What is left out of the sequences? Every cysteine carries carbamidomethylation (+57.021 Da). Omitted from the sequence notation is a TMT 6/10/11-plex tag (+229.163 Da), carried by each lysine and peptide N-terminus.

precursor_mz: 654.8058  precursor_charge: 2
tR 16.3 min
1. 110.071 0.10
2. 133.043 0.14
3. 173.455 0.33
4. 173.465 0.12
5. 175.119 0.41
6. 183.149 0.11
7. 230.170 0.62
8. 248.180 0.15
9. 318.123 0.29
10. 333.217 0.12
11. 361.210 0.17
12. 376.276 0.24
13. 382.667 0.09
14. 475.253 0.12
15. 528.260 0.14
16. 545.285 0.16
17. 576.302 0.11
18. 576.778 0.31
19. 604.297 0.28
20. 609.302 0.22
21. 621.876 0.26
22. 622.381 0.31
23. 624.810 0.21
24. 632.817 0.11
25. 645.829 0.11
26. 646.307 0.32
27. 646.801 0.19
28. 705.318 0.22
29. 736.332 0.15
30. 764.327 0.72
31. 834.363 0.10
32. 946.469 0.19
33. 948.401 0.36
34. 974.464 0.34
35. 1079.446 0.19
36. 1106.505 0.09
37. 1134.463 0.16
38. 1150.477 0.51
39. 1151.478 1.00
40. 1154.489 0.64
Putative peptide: MNECPICR 99%
Share of listed intensity explained: 45%
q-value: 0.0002
Protein's organism: Homo sapiens
Neutral mass: 1307.597 Da
Order not shown by the fragments: P5-I6
Ion assignments: y1 at 175.119, y4 at 545.285, y5 at 705.318, y6 at 834.363, y7 at 948.401, b1 at 361.210, b2 at 475.253, b3 at 604.297, b4 at 764.327, b6 at 974.464, y2-NH3 at 318.123, y4-NH3 at 528.260, a1 at 333.217, a3 at 576.302, a4 at 736.332, a6 at 946.469, Imm-C(cam) at 133.043, whole tag at 230.170

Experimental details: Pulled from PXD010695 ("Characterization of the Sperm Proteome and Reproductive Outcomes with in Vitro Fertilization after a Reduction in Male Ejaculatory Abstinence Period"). The sample analysed here came from Homo sapiens. The sample: material: sperm from semen; clinical group: normal. Proteolysis: trypsin. These are HCD spectra acquired on Orbitrap Fusion.